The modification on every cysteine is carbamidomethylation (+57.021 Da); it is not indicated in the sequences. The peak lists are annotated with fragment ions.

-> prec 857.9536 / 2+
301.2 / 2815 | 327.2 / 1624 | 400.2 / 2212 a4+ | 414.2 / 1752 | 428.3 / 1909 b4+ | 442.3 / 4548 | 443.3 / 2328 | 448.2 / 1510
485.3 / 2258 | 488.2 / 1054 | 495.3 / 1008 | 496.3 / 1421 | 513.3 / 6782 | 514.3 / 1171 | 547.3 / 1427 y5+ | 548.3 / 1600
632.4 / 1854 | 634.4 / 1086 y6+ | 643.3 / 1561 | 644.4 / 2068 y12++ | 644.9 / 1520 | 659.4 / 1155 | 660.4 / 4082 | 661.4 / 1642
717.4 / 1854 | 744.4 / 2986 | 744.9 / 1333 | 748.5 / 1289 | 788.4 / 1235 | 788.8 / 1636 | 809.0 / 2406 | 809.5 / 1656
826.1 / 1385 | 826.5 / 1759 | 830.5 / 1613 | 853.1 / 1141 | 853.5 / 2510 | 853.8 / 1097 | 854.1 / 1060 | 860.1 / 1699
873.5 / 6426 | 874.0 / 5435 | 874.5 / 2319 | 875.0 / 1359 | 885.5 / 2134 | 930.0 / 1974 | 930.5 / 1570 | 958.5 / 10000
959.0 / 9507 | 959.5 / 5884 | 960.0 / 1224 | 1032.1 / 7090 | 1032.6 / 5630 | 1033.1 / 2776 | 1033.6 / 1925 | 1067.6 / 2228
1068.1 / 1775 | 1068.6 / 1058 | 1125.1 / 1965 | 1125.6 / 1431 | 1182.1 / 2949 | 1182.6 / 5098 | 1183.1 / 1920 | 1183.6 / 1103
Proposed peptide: NVVDPLAQMISLASEK
Reliability: toss-up, 60%
Alternative assignments: something unlisted, toss-up, 40%

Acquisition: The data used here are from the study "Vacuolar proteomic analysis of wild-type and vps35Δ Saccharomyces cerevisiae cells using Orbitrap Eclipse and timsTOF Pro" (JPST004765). Taxonomy: Saccharomyces cerevisiae. Recorded for this sample: strain: BY4741; material: isolated vacuoles; genotype: vps35 deletion; time: stationary phase. Protein cleavage by trypsin. Low-resolution MS/MS; allow 0.5 m/z on fragment masses.